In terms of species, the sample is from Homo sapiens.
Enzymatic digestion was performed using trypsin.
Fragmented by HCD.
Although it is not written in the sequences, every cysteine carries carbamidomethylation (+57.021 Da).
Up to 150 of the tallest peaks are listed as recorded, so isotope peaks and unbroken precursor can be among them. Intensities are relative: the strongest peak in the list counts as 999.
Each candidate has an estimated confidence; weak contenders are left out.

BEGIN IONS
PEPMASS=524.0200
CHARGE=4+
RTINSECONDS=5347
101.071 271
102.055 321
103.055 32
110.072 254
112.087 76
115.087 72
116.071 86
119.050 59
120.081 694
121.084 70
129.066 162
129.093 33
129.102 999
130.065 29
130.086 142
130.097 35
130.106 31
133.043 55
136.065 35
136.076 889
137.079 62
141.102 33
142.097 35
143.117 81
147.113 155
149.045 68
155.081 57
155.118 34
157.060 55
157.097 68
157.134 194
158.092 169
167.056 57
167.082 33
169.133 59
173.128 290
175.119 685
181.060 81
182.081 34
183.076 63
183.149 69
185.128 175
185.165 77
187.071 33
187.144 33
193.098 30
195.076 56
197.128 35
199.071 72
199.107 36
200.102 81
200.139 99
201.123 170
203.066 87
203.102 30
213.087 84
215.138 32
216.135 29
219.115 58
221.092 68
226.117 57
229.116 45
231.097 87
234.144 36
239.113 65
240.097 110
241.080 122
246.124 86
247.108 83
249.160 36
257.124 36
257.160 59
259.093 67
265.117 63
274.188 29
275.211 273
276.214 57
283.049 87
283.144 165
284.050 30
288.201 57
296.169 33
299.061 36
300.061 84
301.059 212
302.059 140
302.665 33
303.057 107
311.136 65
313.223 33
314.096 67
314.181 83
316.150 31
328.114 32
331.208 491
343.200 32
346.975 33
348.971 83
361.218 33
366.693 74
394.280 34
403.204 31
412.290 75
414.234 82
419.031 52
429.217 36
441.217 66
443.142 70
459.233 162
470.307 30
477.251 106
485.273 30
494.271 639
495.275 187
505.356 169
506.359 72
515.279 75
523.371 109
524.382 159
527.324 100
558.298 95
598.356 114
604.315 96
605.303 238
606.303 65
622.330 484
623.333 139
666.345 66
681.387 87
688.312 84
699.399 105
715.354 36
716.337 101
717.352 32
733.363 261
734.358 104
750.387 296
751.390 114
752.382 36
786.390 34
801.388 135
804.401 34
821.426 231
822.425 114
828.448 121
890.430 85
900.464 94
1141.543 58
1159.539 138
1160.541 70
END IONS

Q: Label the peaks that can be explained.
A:
- 175.119: y1
- 274.188: y2
- 331.208: y3
- 494.271: y4
- 622.330: y5
- 750.387: y6
- 821.426: y7
- 185.128: b2
- 313.223: b3
- 412.290: b4
- 598.356: b6
- 699.399: b7
- 828.448: b8
- 1159.539: b11
- 158.092: y1-NH3
- 257.160: y2-NH3
- 314.181: y3-NH3
- 605.303: y5-NH3
- 733.363: y6-NH3
- 804.401: y7-NH3
- 394.280: b4-H2O
- 681.387: b7-H2O
- 1141.543: b11-H2O
- 157.134: a2
- 316.150: internal SDL
- 343.200: internal KVD
- 414.234: internal AKVD
- 101.071: imm(Q)
- 102.055: imm(E)
- 112.087: imm(R-NH3)
- 136.076: imm(Y)
- 137.079: imm(Y) isotope
- 495.275: y4 isotope
- 606.303: y5-NH3 isotope
- 623.333: y5 isotope
- 751.390: y6 isotope
- 822.425: y7 isotope
- 1160.541: b11 isotope

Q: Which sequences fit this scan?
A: LAKVDATEESDLAQQYGVR - high